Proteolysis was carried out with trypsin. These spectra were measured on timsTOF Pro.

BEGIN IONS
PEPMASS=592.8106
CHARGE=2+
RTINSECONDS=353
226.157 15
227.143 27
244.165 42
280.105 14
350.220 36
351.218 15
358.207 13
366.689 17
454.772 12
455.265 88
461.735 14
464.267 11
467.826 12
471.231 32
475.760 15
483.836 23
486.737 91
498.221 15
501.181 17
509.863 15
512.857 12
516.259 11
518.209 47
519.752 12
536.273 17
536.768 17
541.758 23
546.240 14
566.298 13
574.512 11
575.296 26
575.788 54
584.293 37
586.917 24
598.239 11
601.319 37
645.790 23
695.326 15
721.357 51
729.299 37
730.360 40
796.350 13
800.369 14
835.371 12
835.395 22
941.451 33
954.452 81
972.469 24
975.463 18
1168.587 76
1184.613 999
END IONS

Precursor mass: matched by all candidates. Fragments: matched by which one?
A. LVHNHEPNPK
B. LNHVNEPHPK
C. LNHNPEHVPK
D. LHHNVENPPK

Answer: A
Count of matched b and y ions: 16 for A, 7 for B, 5 for C and 9 for D.

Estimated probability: 0.99
Identified fragments: p at 1184.613; y8²⁺ at 486.737; y4 at 455.265; y8-H2O at 954.452; y6 at 721.357; internal HNHE at 518.209; y2 at 244.165; b6 at 730.360; y5 at 584.293; b5 at 601.319; b3 at 350.220; b8 at 941.451; b8²⁺ at 471.231; y2-NH3 at 227.143; y8 at 972.469; y7 at 835.395; y9²⁺ at 536.273; y5-H2O at 566.298; y3 at 358.207; b9²⁺ at 519.752; b4 at 464.267